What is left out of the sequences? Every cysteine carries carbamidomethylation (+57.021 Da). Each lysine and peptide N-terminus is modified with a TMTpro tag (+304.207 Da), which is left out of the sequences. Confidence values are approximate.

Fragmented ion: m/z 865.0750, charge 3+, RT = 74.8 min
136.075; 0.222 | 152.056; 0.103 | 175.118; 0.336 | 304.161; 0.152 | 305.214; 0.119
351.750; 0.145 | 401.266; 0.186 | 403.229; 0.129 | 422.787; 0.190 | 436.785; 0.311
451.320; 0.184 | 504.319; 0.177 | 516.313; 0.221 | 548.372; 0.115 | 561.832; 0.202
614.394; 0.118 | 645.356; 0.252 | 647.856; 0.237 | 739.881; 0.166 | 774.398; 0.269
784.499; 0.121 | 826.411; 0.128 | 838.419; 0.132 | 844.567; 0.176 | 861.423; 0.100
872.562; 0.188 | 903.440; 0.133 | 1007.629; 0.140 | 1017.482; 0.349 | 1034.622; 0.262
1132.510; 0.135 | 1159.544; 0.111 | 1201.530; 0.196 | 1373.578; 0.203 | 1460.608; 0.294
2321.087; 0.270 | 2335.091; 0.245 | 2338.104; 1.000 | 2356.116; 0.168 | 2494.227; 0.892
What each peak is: y1 at 175.118, y2 at 304.161, y3 at 403.229, y4 at 516.313, y5 at 645.356, y6 at 774.398, y7 at 903.440, y8 at 1017.482, y9 at 1132.510, b5 2+ at 401.266, b6 at 872.562, b6 2+ at 436.785, b8 2+ at 561.832, b10 2+ at 647.856, y10-H3PO4 at 1201.530, y12-H3PO4 at 1373.578, y13-H3PO4 at 1460.608, b3-NH3 at 614.394, b5-NH3 at 784.499, b12-H3PO4 2+ at 739.881, b14-H3PO4 2+ at 861.423, a6 at 844.567, immonium Y at 136.075, cleaved tag at 305.214
Rank 1: RGLVAAYSGDS[Phospho]DNEEELVER
Assignment confidence: 99%
Not ruled out: none close
Modified residues: phosphorylation on S11; Calculated mass: 2592.2029 Da; Bonds covered: 13 of 19; From protein: RNA-binding protein 5 (Rbm5, Q91YE7); Residues: 614-633

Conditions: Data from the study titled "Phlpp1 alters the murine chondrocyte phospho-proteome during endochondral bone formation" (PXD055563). Origin (species): Mus musculus. Conditions of this sample: material: chondrocytes; extract: phosphopeptide enriched (Fe-NTA); fraction: 03. Digestion protease: trypsin. Analysis was carried out on Orbitrap Fusion Lumos.